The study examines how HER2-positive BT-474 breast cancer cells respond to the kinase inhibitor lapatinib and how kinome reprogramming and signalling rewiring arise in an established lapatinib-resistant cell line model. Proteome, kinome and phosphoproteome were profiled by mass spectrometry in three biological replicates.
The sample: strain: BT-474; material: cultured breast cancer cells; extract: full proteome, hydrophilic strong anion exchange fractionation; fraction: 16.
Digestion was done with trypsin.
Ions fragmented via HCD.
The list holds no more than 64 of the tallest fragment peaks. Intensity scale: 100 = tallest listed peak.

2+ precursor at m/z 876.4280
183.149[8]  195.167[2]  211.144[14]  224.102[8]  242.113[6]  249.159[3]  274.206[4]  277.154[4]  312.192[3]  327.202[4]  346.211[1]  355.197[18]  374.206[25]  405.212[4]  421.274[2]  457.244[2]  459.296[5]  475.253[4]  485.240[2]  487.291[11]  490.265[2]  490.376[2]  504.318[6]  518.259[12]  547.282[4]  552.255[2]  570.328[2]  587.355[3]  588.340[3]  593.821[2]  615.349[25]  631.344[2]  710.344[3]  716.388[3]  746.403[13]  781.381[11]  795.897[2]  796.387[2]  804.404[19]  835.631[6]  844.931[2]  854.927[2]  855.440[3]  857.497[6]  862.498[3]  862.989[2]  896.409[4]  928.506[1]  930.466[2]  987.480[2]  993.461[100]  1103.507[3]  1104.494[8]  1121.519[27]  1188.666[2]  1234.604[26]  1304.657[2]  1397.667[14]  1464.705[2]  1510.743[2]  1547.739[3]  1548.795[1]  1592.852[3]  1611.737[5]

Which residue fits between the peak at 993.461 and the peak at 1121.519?
The spacing comes out at 128.058. That corresponds to glutamine (Q), residue mass 128.059.

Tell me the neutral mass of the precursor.
1750.841 Da, found by subtracting 1.00728 from the m/z and multiplying the difference by 2.

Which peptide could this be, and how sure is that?
(carb)-TPLYLQPDAYGSLDR 99%

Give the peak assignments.
490.265 (y4), 547.282 (y5), 710.344 (y6), 781.381 (y7), 896.409 (y8), 993.461 (y9), 1121.519 (y10), 1234.604 (y11), 1397.667 (y12), 1510.743 (y13), 804.404 (y14^2), 242.113 (b2), 355.197 (b3), 518.259 (b4), 631.344 (b5), 1103.507 (y10-H2O), 1104.494 (y10-NH3), 552.255 (y10-H2O^2), 795.897 (y14-NH3^2), 224.102 (b2-H2O), 327.202 (a3), 183.149 (internal PL-CO), 211.144 (internal PL), 249.159 (internal LY-CO), 277.154 (internal LY), 374.206 (internal PLY), 405.212 (internal YLQ), 487.291 (internal PLYL), 615.349 (internal PLYLQ)

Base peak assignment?
m/z 993.461 is y9: the last 9 residues (PDAYGSLDR), charge 1+.